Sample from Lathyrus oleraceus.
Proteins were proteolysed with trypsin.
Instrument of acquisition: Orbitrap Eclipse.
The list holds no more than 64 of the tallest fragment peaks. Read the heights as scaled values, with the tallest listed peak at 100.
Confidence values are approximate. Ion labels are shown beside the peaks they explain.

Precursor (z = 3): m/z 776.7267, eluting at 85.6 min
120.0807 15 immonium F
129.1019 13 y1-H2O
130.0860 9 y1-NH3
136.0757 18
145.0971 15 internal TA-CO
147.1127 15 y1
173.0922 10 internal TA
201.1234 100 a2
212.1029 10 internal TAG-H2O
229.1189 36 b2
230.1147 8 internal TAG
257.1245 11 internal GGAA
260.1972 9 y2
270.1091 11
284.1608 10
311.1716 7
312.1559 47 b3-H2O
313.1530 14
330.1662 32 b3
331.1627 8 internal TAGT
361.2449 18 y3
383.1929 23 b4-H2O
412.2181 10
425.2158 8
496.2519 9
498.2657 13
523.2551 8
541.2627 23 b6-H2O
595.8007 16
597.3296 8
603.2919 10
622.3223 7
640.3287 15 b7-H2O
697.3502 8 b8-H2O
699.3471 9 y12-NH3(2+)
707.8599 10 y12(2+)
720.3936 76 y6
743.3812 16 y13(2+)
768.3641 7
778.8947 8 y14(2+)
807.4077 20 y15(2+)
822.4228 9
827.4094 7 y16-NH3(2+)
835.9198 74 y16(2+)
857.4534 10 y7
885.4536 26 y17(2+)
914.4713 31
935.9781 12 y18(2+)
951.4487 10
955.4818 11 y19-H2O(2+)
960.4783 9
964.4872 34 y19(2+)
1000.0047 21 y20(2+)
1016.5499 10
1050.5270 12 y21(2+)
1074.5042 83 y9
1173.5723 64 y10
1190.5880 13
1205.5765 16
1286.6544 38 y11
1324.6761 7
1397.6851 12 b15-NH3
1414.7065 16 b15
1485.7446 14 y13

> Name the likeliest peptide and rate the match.
DLTAGTVGGAAQLVC(cam)GHPFDTIK (99%)

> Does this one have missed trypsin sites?
Missed cleavages: none.

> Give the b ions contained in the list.
b2, b3 and b15.

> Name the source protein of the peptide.
Mitochondrial carnitine/acylcarnitine carrier-like protein (KIW84_043524, A0A9D4XIK2, Pisum sativum), residues 7 to 29.